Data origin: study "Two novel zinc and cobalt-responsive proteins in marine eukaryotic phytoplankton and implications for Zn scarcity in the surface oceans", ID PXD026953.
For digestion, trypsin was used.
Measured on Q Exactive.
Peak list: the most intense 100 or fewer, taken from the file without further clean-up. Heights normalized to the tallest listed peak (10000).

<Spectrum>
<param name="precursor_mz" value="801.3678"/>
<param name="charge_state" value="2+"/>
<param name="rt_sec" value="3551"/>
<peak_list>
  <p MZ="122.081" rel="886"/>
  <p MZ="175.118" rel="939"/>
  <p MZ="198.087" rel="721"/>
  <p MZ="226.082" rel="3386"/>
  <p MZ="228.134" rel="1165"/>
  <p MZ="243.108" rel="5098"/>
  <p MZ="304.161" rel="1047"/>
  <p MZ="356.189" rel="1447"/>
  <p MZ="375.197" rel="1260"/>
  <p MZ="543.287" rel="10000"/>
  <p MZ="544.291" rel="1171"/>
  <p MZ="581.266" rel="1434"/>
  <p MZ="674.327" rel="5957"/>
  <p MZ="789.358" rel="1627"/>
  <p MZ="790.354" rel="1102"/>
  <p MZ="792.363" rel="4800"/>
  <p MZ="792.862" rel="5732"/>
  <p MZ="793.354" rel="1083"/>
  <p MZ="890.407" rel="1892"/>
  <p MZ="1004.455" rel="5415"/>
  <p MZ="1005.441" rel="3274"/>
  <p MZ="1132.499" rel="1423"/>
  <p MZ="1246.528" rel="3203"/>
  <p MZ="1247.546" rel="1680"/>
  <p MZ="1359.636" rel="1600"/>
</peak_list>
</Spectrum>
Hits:
* QNLNQNTDMPAAER: 99%
Modifications: none; Molecular formula: C63H104N22O25S; Calculated monoisotopic mass: 1600.7264 Da; Precursor error: -3.3 ppm; Cleavages seen: 11 of 13; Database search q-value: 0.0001; Observed mass: 1600.721 Da; Order not fixed by the main ion series: Q1-N2, P10-A11
Fragment ions:
175.118  y1
304.161  y2
375.197  y3
543.287  y5
674.327  y6
789.358  y7
890.407  y8
1004.455  y9
1132.499  y10
1246.528  y11
1359.636  y12
243.108  b2
356.189  b3
226.082  b2-NH3
581.266  b5-NH3
792.363  p-H2O^2
792.862  p-NH3^2
228.134  int(NL)
544.291  y5 isotope